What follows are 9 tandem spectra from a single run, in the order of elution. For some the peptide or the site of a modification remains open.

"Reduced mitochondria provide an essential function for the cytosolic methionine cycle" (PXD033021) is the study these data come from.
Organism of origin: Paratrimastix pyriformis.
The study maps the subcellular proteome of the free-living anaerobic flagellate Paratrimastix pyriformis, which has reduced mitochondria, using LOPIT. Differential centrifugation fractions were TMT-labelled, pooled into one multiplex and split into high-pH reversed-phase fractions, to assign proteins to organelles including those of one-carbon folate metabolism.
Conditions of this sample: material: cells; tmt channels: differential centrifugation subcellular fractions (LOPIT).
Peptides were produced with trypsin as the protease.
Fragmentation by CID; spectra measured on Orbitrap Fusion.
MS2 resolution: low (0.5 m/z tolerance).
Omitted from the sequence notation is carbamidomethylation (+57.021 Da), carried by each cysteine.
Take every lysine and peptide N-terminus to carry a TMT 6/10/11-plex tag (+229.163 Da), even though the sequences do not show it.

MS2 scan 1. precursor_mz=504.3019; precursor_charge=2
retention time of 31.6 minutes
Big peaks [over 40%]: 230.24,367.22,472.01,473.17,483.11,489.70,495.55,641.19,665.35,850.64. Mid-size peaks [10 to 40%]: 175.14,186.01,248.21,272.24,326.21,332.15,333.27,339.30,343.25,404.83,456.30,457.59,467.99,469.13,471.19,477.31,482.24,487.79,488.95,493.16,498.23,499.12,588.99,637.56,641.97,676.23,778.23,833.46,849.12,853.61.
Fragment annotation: [(175.14, "y1 +R"), (343.25, "y3 +PA"), (456.30, "y4 +L"), (641.19, "y6 +AN"), (367.22, "b1 +H"), (665.35, "b4 +ANL"), (833.46, "b6 +PA"), (326.21, "y3-NH3"), (339.30, "a1"), (495.55, "p-H2O^2")]
Top candidate: HANLPAR
Match probability: 50%
Not ruled out: none
Measured neutral mass: 1006.589 Da

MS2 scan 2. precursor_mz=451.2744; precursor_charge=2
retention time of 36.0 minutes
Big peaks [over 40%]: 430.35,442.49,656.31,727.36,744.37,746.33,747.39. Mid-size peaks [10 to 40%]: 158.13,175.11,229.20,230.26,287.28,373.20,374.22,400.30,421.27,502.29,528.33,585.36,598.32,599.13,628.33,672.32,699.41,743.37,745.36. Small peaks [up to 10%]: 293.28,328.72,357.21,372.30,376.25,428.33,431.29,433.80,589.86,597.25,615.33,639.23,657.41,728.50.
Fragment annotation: [(175.11, "y1 +R"), (374.22, "y4 +GAA"), (502.29, "y5 +Q"), (615.33, "y6 +L"), (287.28, "b1 +G"), (400.30, "b2 +L"), (528.33, "b3 +Q"), (585.36, "b4 +G"), (656.31, "b5 +A"), (727.36, "b6 +A"), (158.13, "y1-NH3"), (229.20, "y2-NH3"), (357.21, "y4-NH3"), (597.25, "y6-H2O"), (598.32, "y6-NH3"), (639.23, "b5-NH3"), (372.30, "a2"), (699.41, "a6"), (442.49, "p-H2O^2"), (657.41, "b5 isotope"), (728.50, "b6 isotope")]
Top candidate: GLQGAAR
Match probability: 95%
Not ruled out: none
Measured neutral mass: 900.534 Da

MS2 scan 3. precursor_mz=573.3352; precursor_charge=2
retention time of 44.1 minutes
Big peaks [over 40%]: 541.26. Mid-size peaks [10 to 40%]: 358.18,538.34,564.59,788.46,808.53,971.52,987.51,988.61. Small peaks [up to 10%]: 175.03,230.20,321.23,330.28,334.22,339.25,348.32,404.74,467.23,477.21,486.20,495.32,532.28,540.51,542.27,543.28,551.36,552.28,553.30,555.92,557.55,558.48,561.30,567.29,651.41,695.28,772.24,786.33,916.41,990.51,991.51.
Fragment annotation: [(175.03, "y1 +R"), (651.41, "y5"), (788.46, "y6 +H"), (358.18, "b1 +Q"), (495.32, "b2 +H"), (695.28, "b4 +SL"), (808.53, "b5 +L"), (971.52, "b6 +Y"), (321.23, "y2-NH3"), (477.21, "b2-H2O"), (330.28, "a1"), (467.23, "a2"), (564.59, "p-H2O^2")]
Top candidate: QHSLLYR
Match probability: 90%
Not ruled out: none
Measured neutral mass: 1144.656 Da

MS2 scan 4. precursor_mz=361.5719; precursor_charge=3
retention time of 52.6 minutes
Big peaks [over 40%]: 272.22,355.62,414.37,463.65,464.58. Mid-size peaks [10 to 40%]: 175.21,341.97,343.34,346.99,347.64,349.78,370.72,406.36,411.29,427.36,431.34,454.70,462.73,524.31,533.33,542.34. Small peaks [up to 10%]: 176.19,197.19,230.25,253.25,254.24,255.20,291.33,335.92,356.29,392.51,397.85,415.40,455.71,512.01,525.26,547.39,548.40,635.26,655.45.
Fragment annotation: [(175.21, "y1 +R"), (272.22, "y2 +P"), (370.72, "y6^2"), (343.34, "b1 +I"), (414.37, "b2 +A"), (542.34, "b3 +Q"), (349.78, "b4^2 +R"), (406.36, "b5^2 +L"), (255.20, "y2-NH3"), (524.31, "b3-H2O or y4-NH3"), (355.62, "p-H2O^3"), (415.40, "b2 isotope")]
Top candidate: IAQRLPR
Match probability: 45%
Not ruled out: LAQRIPR (confidence 45%)
Mass alone cannot separate the I and L versions.
Measured neutral mass: 1081.694 Da

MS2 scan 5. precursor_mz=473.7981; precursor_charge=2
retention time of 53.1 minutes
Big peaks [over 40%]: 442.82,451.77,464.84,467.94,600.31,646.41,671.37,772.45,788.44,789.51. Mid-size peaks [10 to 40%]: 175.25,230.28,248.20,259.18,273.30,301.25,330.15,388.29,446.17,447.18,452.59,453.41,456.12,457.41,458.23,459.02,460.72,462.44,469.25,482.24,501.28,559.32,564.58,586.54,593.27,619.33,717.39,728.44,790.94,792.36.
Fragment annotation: -
Top candidate: none found
Measured neutral mass: 945.582 Da

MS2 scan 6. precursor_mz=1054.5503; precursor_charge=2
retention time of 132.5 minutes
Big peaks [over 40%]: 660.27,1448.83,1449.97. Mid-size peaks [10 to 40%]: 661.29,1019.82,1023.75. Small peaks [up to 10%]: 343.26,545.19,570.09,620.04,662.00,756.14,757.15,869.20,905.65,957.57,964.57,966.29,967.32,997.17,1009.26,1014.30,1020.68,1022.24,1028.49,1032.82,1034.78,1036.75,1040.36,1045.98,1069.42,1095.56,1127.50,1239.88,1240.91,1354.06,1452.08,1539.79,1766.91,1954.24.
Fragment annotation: -
Top candidate: no peptide assigned
Measured neutral mass: 2107.086 Da

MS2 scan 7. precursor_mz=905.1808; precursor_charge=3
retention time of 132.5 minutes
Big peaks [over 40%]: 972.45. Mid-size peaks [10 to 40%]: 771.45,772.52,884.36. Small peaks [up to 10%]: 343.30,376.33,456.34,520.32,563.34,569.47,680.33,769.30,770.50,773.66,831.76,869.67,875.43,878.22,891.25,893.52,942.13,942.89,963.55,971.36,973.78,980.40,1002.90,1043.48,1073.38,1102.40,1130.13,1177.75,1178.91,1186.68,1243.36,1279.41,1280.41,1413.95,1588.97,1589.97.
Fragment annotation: [(1177.75, "y10"), (1588.97, "y15"), (972.45, "y18^2 +PTR"), (1073.38, "y20^2 +SD"), (343.30, "b1 +L"), (456.34, "b2 +I"), (569.47, "b3 +L"), (771.45, "b5 +SD"), (769.30, "b13^2"), (772.52, "b5 isotope"), (1589.97, "y15 isotope")]
Top candidate: LILSDPTRPATAAPLAVSVCYLR
Match probability: 90%
Not ruled out: none
Measured neutral mass: 2712.521 Da

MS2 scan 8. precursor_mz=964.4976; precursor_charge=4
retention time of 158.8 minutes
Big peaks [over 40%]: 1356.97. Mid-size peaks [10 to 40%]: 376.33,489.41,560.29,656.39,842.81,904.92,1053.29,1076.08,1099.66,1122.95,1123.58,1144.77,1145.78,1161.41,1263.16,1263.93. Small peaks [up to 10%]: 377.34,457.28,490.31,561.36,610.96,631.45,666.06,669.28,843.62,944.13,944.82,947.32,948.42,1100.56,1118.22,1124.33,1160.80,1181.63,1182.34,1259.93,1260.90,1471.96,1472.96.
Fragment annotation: [(376.33, "y1 +K"), (489.41, "y2 +I"), (560.29, "y3 +A"), (631.45, "y4 +A"), (1144.77, "y9"), (666.06, "y10^2 +W"), (610.96, "b6^2"), (944.13, "b11^2"), (1053.29, "b13^2 +SM"), (1181.63, "b15^2 +EQ"), (1263.16, "b16^2 +Y"), (377.34, "y1 isotope"), (490.31, "y2 isotope"), (561.36, "y3 isotope"), (1145.78, "y9 isotope")]
Top candidate: VYLEEKPDCFFSMEQYWPSTDLAAIK
Match probability: 90%
Not ruled out: none
Measured neutral mass: 3853.961 Da

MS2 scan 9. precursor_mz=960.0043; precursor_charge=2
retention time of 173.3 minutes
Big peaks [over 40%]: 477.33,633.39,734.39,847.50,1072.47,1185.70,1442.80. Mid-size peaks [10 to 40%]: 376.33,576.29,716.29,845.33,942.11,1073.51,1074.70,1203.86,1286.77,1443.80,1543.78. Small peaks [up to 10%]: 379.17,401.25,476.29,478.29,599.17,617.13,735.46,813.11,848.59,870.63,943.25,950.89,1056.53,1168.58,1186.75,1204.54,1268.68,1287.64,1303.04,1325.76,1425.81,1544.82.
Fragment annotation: -
Top candidate: none found
Measured neutral mass: 1917.994 Da